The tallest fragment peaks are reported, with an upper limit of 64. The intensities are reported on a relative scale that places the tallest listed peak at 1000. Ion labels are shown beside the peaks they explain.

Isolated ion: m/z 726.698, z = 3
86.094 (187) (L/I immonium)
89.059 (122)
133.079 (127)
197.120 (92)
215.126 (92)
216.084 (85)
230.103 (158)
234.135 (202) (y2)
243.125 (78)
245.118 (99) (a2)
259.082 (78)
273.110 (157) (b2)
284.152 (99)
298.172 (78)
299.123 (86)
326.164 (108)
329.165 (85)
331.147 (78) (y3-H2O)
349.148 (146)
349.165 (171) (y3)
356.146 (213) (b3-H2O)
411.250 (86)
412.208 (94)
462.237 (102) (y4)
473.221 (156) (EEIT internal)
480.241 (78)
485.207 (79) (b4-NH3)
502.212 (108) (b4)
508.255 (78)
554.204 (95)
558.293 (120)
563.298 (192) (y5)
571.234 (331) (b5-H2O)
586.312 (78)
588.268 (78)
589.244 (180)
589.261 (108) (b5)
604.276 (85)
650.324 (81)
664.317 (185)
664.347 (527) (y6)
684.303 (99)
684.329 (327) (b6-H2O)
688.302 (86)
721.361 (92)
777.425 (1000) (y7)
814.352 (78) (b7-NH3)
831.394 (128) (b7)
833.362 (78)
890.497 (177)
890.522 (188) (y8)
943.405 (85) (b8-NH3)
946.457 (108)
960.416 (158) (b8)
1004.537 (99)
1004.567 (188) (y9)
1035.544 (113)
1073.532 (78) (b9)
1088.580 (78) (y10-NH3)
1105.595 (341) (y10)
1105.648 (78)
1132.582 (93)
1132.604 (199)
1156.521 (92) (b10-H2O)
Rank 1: (+57.02)-NTTQSLEEITNIITTIDSK
P(correct): 0.70
Precursor neutral mass: 2177.072 Da

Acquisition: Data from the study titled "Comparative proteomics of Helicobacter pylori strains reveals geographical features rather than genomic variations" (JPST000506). Sample details: organism: Helicobacter pylori. The proteins were cleaved with trypsin.